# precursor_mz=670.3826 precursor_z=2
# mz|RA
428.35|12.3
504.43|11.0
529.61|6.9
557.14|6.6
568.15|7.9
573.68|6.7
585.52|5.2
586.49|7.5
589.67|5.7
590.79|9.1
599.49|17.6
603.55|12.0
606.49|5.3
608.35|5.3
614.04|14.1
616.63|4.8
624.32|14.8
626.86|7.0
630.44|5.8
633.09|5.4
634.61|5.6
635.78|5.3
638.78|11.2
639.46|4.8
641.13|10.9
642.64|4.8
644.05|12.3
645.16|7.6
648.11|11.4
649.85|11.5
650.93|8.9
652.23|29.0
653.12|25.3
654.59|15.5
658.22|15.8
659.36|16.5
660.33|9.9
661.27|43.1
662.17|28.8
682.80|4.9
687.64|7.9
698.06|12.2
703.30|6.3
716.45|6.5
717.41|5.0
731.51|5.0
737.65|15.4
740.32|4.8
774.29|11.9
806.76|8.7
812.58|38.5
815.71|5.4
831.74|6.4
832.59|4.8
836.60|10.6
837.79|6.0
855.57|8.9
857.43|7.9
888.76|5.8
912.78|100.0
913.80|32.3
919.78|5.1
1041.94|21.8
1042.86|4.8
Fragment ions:
504.43  y4
603.55  y5 +V
815.71  y7 +VI
912.78  y8 +P
1041.94  y9 +E
614.04  y11^2 +GQ
428.35  b4
624.32  b6 +PV
737.65  b7 +I
836.60  b8 +V
586.49  y5-NH3
606.49  b6-H2O
919.78  b9-H2O
661.27  precursor-H2O^2
837.79  b8 M+1
913.80  y8 M+1
1042.86  y9 M+1
Possible sequences:
1. LGQEPVIVTLDR: 99%
PTMs: none | Monoisotopic mass: 1338.7507 Da | Neutral mass: 1338.751 Da | Residues the ladder does not order: G2-Q3, T9-R12

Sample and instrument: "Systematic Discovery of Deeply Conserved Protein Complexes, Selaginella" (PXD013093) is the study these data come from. The sample was prepared from Selaginella moellendorffii. Sample conditions: run type: fraction series; material: green tissue; extract: native protein extract, size exclusion chromatography; fraction: SEC fraction 03. The digest was prepared with trypsin. Instrument of acquisition: Orbitrap Fusion Lumos. Expect fragment mass errors of up to 0.5 m/z.